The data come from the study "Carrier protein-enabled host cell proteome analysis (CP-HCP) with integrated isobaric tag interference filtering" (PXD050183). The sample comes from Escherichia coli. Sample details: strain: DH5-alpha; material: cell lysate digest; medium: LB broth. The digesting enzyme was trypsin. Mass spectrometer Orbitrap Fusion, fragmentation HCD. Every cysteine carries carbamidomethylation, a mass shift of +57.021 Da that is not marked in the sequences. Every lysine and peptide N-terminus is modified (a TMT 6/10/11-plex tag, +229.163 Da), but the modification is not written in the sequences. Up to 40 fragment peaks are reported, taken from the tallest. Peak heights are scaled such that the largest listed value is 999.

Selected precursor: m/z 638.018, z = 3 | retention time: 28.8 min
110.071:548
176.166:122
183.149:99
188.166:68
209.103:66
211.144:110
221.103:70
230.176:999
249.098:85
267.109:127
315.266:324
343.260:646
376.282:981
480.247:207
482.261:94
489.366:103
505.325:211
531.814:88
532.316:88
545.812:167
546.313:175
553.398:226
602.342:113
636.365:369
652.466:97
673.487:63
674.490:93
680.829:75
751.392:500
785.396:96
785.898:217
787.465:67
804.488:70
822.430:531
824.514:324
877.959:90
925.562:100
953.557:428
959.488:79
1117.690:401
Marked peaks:
- y_1, 376.282
- y_2, 505.325
- y_3, 636.365
- y_4, 751.392
- y_5, 822.430
- y_6, 959.488
- y_6++, 480.247
- y_12++, 785.396
- b_1, 343.260
- b_3, 553.398
- b_4, 652.466
- b_6, 824.514
- b_7, 953.557
- b_8++, 545.812
- a_1, 315.266
- a_7, 925.562
- PI-CO internal, 183.149
- HA internal, 209.103
- PI internal, 211.144
- EH-H2O internal, 249.098
- EH internal, 267.109
- imm H, 110.071
- b_8++ iso1, 546.313
Putative peptide: IPIVGDEHADMEK
Estimated probability: 99%
Not ruled out: none
Elemental formula: C78[13C]8H140N18[15N]2O26S
Theoretical neutral mass: 1911.0177 Da
Intensity explained: 70%
From protein: Valine--tRNA ligase (valS, Q8XCB3)
Residues: 259-271